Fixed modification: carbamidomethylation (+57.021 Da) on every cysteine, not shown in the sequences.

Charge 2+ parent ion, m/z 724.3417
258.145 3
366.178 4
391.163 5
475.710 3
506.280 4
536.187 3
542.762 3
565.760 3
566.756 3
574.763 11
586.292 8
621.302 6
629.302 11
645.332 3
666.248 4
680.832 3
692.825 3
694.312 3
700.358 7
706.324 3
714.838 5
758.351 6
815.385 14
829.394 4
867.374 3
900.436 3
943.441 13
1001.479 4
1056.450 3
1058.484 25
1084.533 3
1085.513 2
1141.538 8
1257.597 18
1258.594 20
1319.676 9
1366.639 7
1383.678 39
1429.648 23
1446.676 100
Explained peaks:
y(5): 621.30
y(6) +H: 758.35
y(7) +A: 829.39
y(8) +A: 900.44
y(9) +T: 1001.48
y(10)^2 +M(+15.99): 574.76
y(3)-NH3: 391.16
y(10)-CH4SO^2: 542.76
y(10)-H2O^2: 565.76
Candidate peptides:
  WIM(+15.99)TAAHNVM(+15.99)NK (prob. 0.90)
Modified residues: oxidation on M3 and oxidation on M10
Chemical formula: C62H98N18O18S2
Theoretical neutral mass: 1446.6748 Da
Precursor error: -4.1 ppm
Matched intensity: 11%
Bonds covered: 6 of 11
Protein match: Vitamin K-dependent protein C (c1r, A0A8C9YN25)
Observed mass: 1446.669 Da
Residues whose order the peaks leave open: W1-I2, N8-K12

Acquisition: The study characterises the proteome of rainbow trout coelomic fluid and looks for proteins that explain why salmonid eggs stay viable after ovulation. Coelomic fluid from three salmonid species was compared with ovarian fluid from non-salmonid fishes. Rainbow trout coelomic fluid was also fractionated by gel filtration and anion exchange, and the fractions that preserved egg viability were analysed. Enzyme used for proteolysis: trypsin. Acquired on timsTOF Pro.